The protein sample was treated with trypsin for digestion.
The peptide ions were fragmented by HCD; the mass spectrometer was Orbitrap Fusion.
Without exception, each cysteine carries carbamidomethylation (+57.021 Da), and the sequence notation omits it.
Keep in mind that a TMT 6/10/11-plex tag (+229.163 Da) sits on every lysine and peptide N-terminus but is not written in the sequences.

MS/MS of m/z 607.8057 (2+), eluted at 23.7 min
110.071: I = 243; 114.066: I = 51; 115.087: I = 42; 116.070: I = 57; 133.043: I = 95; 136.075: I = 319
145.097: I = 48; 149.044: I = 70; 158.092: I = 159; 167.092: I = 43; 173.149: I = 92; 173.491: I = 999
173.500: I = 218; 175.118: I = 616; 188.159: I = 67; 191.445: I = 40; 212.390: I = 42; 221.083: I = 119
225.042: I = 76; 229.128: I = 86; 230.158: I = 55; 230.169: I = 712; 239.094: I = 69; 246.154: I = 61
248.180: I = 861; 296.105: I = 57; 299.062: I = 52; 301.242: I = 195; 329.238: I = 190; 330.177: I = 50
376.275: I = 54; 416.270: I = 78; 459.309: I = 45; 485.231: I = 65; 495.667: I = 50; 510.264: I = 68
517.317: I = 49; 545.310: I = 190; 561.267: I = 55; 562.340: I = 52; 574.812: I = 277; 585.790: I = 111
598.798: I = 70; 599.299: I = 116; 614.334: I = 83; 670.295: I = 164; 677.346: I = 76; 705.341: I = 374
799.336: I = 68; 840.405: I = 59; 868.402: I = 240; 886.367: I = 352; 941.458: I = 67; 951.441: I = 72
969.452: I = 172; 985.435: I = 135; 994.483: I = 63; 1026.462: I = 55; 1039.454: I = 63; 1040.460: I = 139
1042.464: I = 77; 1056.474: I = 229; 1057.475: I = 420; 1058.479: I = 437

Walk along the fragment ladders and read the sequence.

For the precursor at m/z 607.8057 in charge state 2+, the neutral mass is 1213.597 Da.

y-ion ladder, read starting at the C-terminus, from H2O plus a proton (19.018):
y1 175.118: +156.100 = R
y2 246.154: +71.036 = A
y4 510.264: +264.110 = a mass that would fit T + Y
y5 670.295: +160.031 = C(+57.02)
y6 799.336: +129.041 = E
y7 886.367: +87.031 = S
Step from the final y ion to the whole peptide (MH+): 328.24 = V with the terminal +229.16

Here is the b series, read from the N-terminus and starting from a proton (1.007):
b1 329.238: +328.231 = V with the terminal +229.16
b2 416.270: +87.032 = S
b3 545.310: +129.040 = E
b4 705.341: +160.031 = C(+57.02)
b5 868.402: +163.061 = Y
b6 969.452: +101.050 = T
From the last b ion to the whole peptide (MH+ - H2O): 227.14 = a mass that would fit A + R, or L/I + N, or Q + V

The spectrum is assigned to VSECYTAR, calculated mass 1213.596 Da.

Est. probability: 0.99
Ions assigned: 175.118 y(1) | 246.154 y(2) | 510.264 y(4) | 670.295 y(5) | 799.336 y(6) | 886.367 y(7) | 329.238 b(1) | 416.270 b(2) | 545.310 b(3) | 705.341 b(4) | 868.402 b(5) | 969.452 b(6) | 158.092 y(1)-NH3 | 229.128 y(2)-NH3 | 330.177 y(3)-NH3 | 951.441 b(6)-H2O | 301.242 a(1) | 517.317 a(3) | 677.346 a(4) | 840.405 a(5) | 941.458 a(6) | 598.798 prec-H2O(2+) | 133.043 C(cam) immonium | 136.075 Y immonium | 230.169 cleaved tag